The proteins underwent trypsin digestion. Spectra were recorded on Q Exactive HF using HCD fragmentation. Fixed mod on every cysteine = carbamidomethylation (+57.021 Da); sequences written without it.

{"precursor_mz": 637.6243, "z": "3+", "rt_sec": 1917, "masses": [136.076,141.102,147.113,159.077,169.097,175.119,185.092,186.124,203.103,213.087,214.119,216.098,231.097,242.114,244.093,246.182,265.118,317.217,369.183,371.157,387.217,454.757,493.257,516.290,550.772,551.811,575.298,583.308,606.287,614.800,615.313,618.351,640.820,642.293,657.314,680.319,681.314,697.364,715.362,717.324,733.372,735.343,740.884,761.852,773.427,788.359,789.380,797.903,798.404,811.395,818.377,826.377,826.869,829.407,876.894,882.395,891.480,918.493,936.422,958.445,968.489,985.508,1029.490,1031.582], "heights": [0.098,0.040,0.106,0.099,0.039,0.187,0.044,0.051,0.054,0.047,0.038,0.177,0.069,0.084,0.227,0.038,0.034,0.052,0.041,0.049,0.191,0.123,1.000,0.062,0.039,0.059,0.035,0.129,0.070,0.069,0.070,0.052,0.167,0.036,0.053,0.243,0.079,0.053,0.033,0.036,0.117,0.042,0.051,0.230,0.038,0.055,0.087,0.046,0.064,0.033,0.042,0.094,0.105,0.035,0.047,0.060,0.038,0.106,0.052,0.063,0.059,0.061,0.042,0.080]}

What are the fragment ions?
493.257 = y(8)++, 680.319 = y(11)++, 761.852 = y(12)++, 244.093 = internal-QD, 387.217 = y(6)++, 175.119 = y(1), 216.098 = internal-QD-CO, 159.077 = b(2), 136.076 = Y immonium, 826.377 = y(13)++, 242.114 = b(3)-H2O, 606.287 = y(10)-NH3++, 231.097 = internal-TE, 614.800 = y(10)++, 985.508 = y(8), 968.489 = y(8)-NH3, 203.103 = internal-TE-CO, 371.157 = b(4)-H2O, 213.087 = internal-DP, 876.894 = y(14)++, 185.092 = internal-DP-CO, 550.772 = y(9)++, 773.427 = y(6)

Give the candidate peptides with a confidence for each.
TGTEYMQDPDEEALRR
Probability correct: 0.99
Next best: none in contention